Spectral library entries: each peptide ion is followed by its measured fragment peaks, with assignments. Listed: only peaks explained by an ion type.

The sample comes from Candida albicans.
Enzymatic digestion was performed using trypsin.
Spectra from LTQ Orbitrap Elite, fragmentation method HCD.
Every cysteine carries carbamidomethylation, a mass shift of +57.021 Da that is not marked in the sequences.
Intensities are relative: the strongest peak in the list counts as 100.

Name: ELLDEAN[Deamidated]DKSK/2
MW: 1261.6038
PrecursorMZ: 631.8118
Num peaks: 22
102.056 10 a1
129.103 84 y1-H2O
130.087 16 y1-NH3
147.114 34 y1
201.124 9 internal-LD-CO
215.140 100 a2
225.124 13 b2-H2O
229.120 22 internal-LD
234.146 19 y2
243.135 60 b2
245.078 15 internal-DE
338.209 8 b3-H2O
358.162 8 internal-LDE
362.242 18 y3
453.237 8 b4-H2O
477.270 28 y4
592.298 29 y5
663.335 29 y6
774.366 8 y7-H2O
792.377 18 y7
907.405 39 y8
1020.488 25 y9
Chance of being right: 0.99

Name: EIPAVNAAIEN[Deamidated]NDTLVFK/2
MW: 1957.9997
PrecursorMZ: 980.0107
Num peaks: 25
120.082 34 imm. F
129.103 53 y1-H2O
130.087 13 y1-NH3
141.103 35 internal-PA-CO
147.114 27 y1
169.098 100 internal-PA
215.140 45 a2
243.136 21 b2
257.126 14 internal-NAA
268.167 54 internal-PAV
294.183 33 y2
322.179 16 b3-H2O
382.212 34 internal-PAVN
393.253 13 y3
453.246 26 internal-PAVNA
524.285 21 internal-PAVNAA
607.383 12 y5
836.457 25 y7
858.949 13 y16 2+
951.482 32 y8
1080.526 36 y9
1193.620 30 y10
1264.644 28 y11
1335.674 12 y12
1449.730 30 y13
Chance of being right: 0.95

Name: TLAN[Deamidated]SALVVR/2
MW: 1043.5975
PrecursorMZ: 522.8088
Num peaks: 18
157.135 3 internal-LA-CO
175.120 9 y1
185.130 2 internal-LA
187.145 100 a2
197.130 2 b2-H2O
215.140 27 b2
257.163 2 y2-NH3
274.104 2 internal-AN[Deamidated]S
274.189 3 y2
286.177 2 b3
373.256 3 y3
486.344 3 y4
557.379 6 y5
644.413 19 y6
742.414 2 y7-NH3
759.441 19 y7
812.469 3 y8-H2O
830.478 50 y8
Chance of being right: 0.99